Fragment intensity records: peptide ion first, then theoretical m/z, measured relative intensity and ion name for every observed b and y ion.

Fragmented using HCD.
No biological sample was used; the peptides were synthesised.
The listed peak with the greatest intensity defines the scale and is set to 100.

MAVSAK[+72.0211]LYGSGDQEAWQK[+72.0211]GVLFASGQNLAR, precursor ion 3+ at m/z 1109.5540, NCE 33
963.501 [100] <y9>
1076.585 [99] <y10>
1232.675 [95] <y12>
816.432 [76] <y8>
745.395 [62] <y7>
175.119 [36] <y1>
1432.791 [36] <y13>
658.363 [35] <y6>
1175.653 [20] <y11>
1560.849 [17] <y14>
660.339 [16] <b6>
773.423 [15] <b7>
203.085 [14] <b2>
936.486 [11] <b8>
473.283 [11] <y4>
246.156 [11] <y2>
1095.551 [9] <y19++>
389.185 [8] <b4>
359.240 [8] <y3>
601.342 [6] <y5>
1746.929 [6] <y15>
302.153 [5] <b3>
460.222 [5] <b5>
1580.726 [5] <b15>
993.507 [4] <b9>

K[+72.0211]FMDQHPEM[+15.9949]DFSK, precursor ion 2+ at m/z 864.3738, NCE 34
869.371 [100] <y7>
348.192 [62] <b2>
234.145 [59] <y2>
859.377 [51] <b6>
147.113 [47] <y1>
381.213 [38] <y3>
479.232 [37] <b3>
594.259 [32] <b4>
643.276 [25] <y5>
1006.430 [22] <y8>
496.240 [20] <y4>
1249.515 [15] <y10>
1085.472 [11] <b8>
435.189 [9] <y7++>

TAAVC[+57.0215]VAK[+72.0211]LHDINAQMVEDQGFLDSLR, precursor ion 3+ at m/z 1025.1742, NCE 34
1179.564 [100] <y10>
244.129 [95] <b3>
173.092 [70] <b2>
1278.632 [65] <y11>
375.235 [62] <y3>
807.436 [57] <y7>
175.119 [57] <y1>
935.495 [56] <y8>
1050.521 [46] <y9>
1409.673 [44] <y12>
343.198 [23] <b4>
603.346 [20] <y5>
490.262 [19] <y4>
918.451 [17] <y16++>
750.414 [16] <y6>
1537.732 [16] <y13>
947.979 [10] <b17++>
288.203 [10] <y2>
1722.812 [10] <y15>